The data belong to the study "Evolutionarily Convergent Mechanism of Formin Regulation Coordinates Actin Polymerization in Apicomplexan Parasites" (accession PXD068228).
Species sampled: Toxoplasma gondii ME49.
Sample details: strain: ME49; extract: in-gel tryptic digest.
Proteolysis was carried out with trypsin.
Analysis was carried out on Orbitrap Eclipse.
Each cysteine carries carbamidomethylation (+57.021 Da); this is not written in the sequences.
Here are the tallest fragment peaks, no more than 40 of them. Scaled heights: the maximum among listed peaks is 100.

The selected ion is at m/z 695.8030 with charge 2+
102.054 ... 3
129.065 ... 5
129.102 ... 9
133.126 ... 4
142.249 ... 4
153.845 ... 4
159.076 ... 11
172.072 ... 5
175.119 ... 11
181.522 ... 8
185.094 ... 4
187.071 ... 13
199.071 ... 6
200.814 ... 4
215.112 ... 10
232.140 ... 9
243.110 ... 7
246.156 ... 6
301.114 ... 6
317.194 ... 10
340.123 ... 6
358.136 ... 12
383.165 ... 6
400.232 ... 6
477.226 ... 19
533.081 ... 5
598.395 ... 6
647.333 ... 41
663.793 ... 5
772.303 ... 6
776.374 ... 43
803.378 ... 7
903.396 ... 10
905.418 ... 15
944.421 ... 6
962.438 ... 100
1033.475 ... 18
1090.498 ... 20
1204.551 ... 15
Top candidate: DAGGGAGEEGLCAAR
Reliability: 99%
PTMs: only the fixed ones; Precursor error: -2.0 ppm; Share of listed intensity explained: 77%; Cleavages seen: 11 of 14; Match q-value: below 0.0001; From protein: Tyrosine kinase-like (TKL) protein (TGME49_234970, S8GEB4); Location: 955-969; Taxon: Toxoplasma gondii; Observed mass: 1389.591 Da; Order not shown by the fragments: D1-A2, G10-L11
Fragment matches:
102.054 → imm. E
129.065 → int(AG)
159.076 → a2
172.072 → int(GGG)
175.119 → y1
187.071 → b2
243.110 → int(AGGG)
246.156 → y2
301.114 → b4
317.194 → y3
340.123 → b5-H2O
358.136 → b5
477.226 → y4
647.333 → y6
776.374 → y7
905.418 → y8
944.421 → y9-H2O
962.438 → y9
1033.475 → y10
1090.498 → y11
1204.551 → y13